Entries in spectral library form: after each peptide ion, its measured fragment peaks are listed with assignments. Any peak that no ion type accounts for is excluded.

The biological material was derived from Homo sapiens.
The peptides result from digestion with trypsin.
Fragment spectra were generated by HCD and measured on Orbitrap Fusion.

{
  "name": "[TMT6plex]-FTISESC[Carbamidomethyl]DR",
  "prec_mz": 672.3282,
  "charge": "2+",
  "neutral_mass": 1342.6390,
  "peaks": [[175.119,100,"y1"],[230.170,74,"whole tag"],[967.415,67,"y8"],[1169.532,60,"b8"],[807.446,53,"b5"],[537.208,45,"y4"],[663.322,38,"precursor-H2O^2"],[377.238,33,"b1"],[478.287,33,"b2"],[591.371,30,"b3"],[753.284,26,"y6"],[866.368,25,"y7"],[678.403,25,"b4"],[349.243,22,"a1"],[894.479,21,"b6"],[273.119,15,"y2-NH3"],[433.149,11,"y3-NH3"],[789.435,10,"b5-H2O"],[779.455,10,"a5"],[158.092,10,"y1-NH3"],[1054.511,8,"b7"],[133.043,8,"C(cam) immonium"],[520.182,8,"y4-NH3"],[660.396,7,"b4-H2O"],[876.469,7,"b6-H2O"],[290.146,7,"y2"],[563.374,7,"a3"],[112.087,7,"R-NH3 immonium"],[450.292,7,"a2"],[1026.515,6,"a7"],[666.254,6,"y5"],[248.070,5,"int. SC[Carbamidomethyl]"],[736.259,4,"y6-NH3"]]
}
Match confidence: 0.99

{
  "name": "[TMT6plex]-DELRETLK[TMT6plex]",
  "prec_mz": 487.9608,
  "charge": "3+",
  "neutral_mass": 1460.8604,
  "peaks": [[494.821,100,"y6^2"],[376.276,94,"y1"],[474.240,75,"b2"],[230.170,54,"whole tag"],[559.343,39,"y7^2"],[590.408,32,"y3"],[345.197,29,"b1"],[719.451,28,"y4"],[587.324,21,"b3"],[372.216,20,"b4^2"],[726.399,20,"b4-NH3"],[446.245,17,"a2"],[855.443,14,"b5-NH3"],[481.957,13,"precursor-H2O^3"],[436.737,9,"b5^2"],[102.055,8,"E immonium"],[956.488,7,"b6-NH3"],[701.439,6,"y4-H2O"]]
}
Match confidence: 0.99

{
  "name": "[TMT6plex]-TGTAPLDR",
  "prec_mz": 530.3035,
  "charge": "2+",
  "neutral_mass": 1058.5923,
  "peaks": [[175.119,100,"y1"],[560.324,49,"b4"],[230.170,46,"whole tag"],[489.286,16,"b3"],[729.392,14,"y7"],[483.256,13,"y4-NH3"],[273.119,13,"y2-NH3"],[770.462,12,"b6"],[158.092,11,"y1-NH3"],[331.218,9,"b1"],[532.329,8,"a4"],[326.170,8,"int. PLD"],[742.469,6,"a6"],[112.087,4,"R-NH3 immonium"],[542.314,4,"b4-H2O"]]
}
Match confidence: 0.98